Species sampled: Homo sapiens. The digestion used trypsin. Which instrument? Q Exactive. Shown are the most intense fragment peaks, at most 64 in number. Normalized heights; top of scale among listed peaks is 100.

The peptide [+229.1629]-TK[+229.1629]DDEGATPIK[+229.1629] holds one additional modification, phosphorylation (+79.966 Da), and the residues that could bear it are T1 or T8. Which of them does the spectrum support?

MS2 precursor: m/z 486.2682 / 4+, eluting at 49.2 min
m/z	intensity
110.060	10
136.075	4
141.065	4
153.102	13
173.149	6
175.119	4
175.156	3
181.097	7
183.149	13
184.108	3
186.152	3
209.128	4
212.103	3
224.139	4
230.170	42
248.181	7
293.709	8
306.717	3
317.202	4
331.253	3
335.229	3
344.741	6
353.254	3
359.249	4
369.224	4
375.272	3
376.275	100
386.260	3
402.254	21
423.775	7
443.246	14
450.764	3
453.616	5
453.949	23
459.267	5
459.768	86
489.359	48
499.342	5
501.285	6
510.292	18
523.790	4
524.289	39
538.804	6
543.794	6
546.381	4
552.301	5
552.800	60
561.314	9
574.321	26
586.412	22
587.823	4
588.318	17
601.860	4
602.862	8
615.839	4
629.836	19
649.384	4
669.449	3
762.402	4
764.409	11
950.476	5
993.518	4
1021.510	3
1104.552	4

The modification sits at T8, so the peptide is [+229.1629]-TK[+229.1629]DDEGAT[+79.9663]PIK[+229.1629]. The fragment evidence, b4^2 at 459.768, b5^2 at 524.289 and b6^2 at 552.800, agrees with T8 but not with T1.

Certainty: 99%
Annotated peaks: 230.17 cleaved tag, 293.71 y3^2, 335.23 y4-H3PO4^2, 344.74 b2^2, 359.25 y1-NH3, 376.28 y1, 402.25 b3^2, 450.76 b4-H2O^2, 459.77 b4^2, 489.36 y2, 524.29 b5^2, 543.79 b6-H2O^2, 552.80 b6^2, 586.41 y3, 588.32 b7^2, 629.84 b8-H3PO4^2, 669.45 y4-H3PO4